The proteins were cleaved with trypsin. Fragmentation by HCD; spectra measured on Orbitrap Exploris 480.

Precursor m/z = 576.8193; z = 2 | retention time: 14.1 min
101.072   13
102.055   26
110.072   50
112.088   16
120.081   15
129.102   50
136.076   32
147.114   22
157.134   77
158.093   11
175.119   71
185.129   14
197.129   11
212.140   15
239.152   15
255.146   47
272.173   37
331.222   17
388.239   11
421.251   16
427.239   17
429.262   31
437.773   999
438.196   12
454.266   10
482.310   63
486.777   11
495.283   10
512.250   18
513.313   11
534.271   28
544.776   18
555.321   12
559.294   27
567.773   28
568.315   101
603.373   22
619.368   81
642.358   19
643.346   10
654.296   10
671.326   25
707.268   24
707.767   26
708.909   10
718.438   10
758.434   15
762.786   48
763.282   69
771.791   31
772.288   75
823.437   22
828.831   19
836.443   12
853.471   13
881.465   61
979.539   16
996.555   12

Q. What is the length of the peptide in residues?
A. Residue count: 9.

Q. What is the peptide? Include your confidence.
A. YDVRHPLPR
Certainty: very strong

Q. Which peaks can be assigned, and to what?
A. {"y7++": 437.773, "y5": 619.368, "y1": 175.119, "y4": 482.310, "b7": 881.465, "imm H": 110.072, "y2-NH3": 255.146, "y2": 272.173, "imm Y": 136.076, "y7-NH3++": 429.262, "b4": 534.271, "b5": 671.326, "imm R-NH3": 112.088, "a7": 853.471, "y6++": 388.239, "y1-NH3": 158.093, "y8-NH3++": 486.777, "y8++": 495.283, "b5-NH3": 654.296}

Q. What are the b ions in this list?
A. b4, b5 and b7.

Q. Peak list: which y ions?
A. y1, y2, y4, y5, y6, y7 and y8.